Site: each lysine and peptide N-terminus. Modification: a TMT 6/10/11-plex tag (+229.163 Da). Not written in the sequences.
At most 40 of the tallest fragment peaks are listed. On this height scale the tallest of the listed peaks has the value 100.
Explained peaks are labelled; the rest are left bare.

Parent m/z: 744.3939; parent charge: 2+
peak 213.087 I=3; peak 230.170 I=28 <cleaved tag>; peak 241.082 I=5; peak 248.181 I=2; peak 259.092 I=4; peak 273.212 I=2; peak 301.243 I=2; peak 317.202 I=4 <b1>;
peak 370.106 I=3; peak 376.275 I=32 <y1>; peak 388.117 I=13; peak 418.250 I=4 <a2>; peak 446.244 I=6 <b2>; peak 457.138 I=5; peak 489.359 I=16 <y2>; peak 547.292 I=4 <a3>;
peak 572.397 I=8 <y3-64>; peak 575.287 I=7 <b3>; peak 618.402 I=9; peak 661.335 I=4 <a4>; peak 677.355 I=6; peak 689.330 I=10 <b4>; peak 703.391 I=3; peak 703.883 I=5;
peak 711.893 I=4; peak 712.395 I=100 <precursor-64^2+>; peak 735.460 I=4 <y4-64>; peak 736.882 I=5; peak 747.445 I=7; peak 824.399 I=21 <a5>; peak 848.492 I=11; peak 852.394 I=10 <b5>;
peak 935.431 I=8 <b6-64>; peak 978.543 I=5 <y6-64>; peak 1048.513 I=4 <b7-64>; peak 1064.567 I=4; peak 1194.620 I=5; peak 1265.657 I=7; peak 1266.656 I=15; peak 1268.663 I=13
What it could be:
#1 SEENYM[+15.9949]LK | 99%
Precursor mass error: -0.7 ppm; Bonds covered: 7 of 7; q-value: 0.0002; Order taken from the database: none

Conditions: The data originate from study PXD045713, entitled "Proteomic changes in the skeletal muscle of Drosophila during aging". The sample originates from Drosophila melanogaster. Digest: trypsin. The spectra come from Orbitrap Fusion, and fragmentation was by HCD.